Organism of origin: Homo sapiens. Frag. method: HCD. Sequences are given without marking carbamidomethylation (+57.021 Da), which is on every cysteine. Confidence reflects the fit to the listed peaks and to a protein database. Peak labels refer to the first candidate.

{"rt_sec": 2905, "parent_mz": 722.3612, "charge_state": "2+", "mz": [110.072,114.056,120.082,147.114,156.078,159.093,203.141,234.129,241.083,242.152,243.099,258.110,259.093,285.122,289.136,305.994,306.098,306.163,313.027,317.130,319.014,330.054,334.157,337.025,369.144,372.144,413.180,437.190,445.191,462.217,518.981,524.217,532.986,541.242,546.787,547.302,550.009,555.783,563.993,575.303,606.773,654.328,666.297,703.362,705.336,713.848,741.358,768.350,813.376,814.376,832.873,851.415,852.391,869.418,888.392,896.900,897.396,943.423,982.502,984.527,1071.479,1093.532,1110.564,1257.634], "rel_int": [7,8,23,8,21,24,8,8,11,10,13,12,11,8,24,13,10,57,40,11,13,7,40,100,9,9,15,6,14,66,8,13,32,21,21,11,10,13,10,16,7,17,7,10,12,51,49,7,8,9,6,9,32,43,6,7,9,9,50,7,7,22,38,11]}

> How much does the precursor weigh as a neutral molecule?
The neutral mass is 1442.708 Da, from (m/z − 1.00728) × 2.

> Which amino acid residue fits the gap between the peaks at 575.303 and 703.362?
They sit 128.059 apart, and that matches glutamine (Q) (residue mass 128.059).

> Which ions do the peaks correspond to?
b3 = 462.217 | a2 = 306.163 | precursor-NH3 2+ = 713.848 | y8 = 982.502 | y6 = 741.358 | y7 = 869.418 | b2 = 334.157 | y9 = 1110.564 | y7-NH3 = 852.391 | W immonium = 159.093 | F immonium = 120.082 | y9-NH3 = 1093.532 | y1 = 156.078 | y4 = 541.242 | y5 = 654.328 | b4 = 575.303 | y3 = 413.180 | b3-NH3 = 445.191 | y9 2+ = 555.783 | y4-NH3 = 524.217 | int. QE = 258.110 | y10 = 1257.634 | b5 = 703.362 | int. QI = 242.152 | y7-H2O = 851.415 | y2 = 285.122 | H immonium = 110.072

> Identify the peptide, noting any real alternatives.
* WFQIQSLQQEH | secure, 99%

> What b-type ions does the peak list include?
b2, b3, b4 and b5.

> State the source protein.
Kelch-like protein 22 (KLHL22, Q53GT1), residues 379 to 389.

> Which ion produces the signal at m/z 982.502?
m/z 982.502 corresponds to y8, i.e. the last 8 residues (IQSLQQEH), charge 1+.